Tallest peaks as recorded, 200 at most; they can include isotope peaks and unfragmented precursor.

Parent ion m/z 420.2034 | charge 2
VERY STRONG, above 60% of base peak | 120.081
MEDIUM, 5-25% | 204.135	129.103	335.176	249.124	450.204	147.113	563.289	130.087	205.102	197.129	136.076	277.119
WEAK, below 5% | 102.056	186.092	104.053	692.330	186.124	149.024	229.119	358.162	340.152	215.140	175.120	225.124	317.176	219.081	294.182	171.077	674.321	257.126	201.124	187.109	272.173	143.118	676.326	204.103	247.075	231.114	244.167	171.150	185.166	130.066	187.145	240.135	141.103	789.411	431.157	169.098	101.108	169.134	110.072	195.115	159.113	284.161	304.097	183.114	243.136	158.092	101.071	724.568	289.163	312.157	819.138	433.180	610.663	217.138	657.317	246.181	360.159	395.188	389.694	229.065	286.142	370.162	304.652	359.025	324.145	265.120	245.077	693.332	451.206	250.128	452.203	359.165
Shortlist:
  FEIDMGK (99%)
Chemical formula: C37H58N8O12S
Monoisotopic mass: 838.3895 Da
Error: +3.3 ppm
Backbone bonds with an ion: 6 of 6
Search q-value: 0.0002
Source protein: Lipoprotein (HMPREF9195_00249, A0AA87NRG9)
Residues: 630-636
Observed mass: 838.392 Da
Order not shown by the fragments: none
Peak labels:
y(1): 147.113
y(2): 204.135
y(3): 335.176
y(4): 450.204
y(5): 563.289
y(6): 692.330
b(2): 277.119
y(1)-H2O: 129.103
y(1)-NH3: 130.087
y(2)-H2O: 186.124
y(2)-NH3: 187.109
y(4)-NH3: 433.180
y(6)-H2O: 674.321
a(2): 249.124
int ID-CO: 201.124
int EI-CO: 215.140
int DM-CO: 219.081
int EI-H2O: 225.124
int ID: 229.119
int EI: 243.136
int DM: 247.075
int DMG: 304.097
int EID-H2O: 340.152
int EID: 358.162
int IDM: 360.159
imm(K): 101.108
imm(E): 102.056
imm(M): 104.053
imm(F): 120.081
a(2) iso1: 250.128
int EID iso1: 359.165
y(4) iso1: 451.206
y(6) iso1: 693.332

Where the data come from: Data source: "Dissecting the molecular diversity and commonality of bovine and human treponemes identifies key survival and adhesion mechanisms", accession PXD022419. Experimental condition: material: cell pellet. The protease here was trypsin. MS/MS acquired on Q Exactive.